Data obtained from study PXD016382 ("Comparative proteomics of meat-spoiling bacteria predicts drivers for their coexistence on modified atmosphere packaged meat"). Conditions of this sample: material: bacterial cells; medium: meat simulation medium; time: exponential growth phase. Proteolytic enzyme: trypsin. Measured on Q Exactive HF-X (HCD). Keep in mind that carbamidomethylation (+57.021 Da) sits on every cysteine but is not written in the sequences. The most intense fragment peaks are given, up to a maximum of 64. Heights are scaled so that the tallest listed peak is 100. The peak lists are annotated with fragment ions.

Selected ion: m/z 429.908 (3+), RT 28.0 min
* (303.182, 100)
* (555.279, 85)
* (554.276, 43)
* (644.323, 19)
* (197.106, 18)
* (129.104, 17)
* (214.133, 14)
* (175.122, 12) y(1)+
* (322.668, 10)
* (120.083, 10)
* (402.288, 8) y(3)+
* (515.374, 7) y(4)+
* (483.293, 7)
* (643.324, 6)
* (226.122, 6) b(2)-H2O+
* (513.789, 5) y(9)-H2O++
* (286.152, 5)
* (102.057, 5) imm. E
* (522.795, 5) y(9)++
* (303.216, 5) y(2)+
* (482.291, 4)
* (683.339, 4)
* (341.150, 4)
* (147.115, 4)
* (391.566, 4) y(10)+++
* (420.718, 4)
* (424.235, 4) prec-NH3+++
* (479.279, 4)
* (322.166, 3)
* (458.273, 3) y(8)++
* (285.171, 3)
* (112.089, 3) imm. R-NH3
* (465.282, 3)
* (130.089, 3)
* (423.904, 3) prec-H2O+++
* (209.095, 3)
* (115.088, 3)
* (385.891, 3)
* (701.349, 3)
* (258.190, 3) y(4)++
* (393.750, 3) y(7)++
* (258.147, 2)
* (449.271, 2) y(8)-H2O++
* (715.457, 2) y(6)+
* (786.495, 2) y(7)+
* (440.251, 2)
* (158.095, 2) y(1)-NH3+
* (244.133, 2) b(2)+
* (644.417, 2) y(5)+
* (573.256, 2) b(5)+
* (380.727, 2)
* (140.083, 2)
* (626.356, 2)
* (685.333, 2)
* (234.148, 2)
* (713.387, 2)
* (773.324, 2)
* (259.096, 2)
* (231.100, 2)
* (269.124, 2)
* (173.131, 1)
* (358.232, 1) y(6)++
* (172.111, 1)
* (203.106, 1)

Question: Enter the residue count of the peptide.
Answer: Peptide length = 11 residues.

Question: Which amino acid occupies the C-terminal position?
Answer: Arginine, R.

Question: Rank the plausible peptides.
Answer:
1) DKEEAAELVKR: 99%